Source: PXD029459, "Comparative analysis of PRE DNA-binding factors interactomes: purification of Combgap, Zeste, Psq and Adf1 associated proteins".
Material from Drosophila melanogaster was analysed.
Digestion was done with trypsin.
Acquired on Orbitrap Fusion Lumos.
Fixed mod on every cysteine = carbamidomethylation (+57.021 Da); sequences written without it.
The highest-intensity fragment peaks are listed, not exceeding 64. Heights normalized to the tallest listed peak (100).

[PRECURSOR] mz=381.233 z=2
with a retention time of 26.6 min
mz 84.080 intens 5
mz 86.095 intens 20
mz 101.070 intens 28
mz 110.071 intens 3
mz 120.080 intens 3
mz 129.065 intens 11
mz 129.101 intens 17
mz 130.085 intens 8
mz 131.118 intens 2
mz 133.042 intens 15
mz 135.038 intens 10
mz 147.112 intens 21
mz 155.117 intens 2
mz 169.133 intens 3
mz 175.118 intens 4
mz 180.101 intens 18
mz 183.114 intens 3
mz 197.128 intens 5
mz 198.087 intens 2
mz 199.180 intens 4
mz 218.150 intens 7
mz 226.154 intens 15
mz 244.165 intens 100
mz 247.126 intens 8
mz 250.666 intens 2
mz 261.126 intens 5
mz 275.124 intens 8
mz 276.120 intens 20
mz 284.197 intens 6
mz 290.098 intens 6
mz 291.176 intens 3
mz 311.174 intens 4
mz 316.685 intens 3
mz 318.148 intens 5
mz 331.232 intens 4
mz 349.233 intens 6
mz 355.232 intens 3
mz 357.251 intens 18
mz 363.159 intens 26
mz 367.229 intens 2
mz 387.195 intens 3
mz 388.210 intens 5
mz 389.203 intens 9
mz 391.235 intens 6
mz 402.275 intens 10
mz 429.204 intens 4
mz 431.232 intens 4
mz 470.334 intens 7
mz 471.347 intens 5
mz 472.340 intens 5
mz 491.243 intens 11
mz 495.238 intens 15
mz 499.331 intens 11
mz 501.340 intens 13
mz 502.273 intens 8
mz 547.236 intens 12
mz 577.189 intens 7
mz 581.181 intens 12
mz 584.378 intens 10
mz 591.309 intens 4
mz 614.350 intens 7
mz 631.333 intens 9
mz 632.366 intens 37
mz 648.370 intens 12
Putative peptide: LM(+15.99)GLALK
ID confidence: confident, 99%
Modifications: oxidation on M2
Formula: C34H64N8O9S
Share of listed intensity explained: 22%
Protein: DNA repair protein RAD51 homolog 3 (spn-D, Q8SZ30)
Residues: 115-121
Precursor neutral mass: 760.451 Da
Ion assignments:
* 84.080 = immonium K-17
* 86.095 = immonium L/I
* 129.101 = y1-18
* 130.085 = y1-17
* 147.112 = y1
* 197.128 = b2-64
* 261.126 = b2
* 318.148 = b3
* 331.232 = y3
* 349.233 = prec-64^2
* 431.232 = b4
* 501.340 = y5
* 502.273 = b5
* 584.378 = y6-64
* 648.370 = y6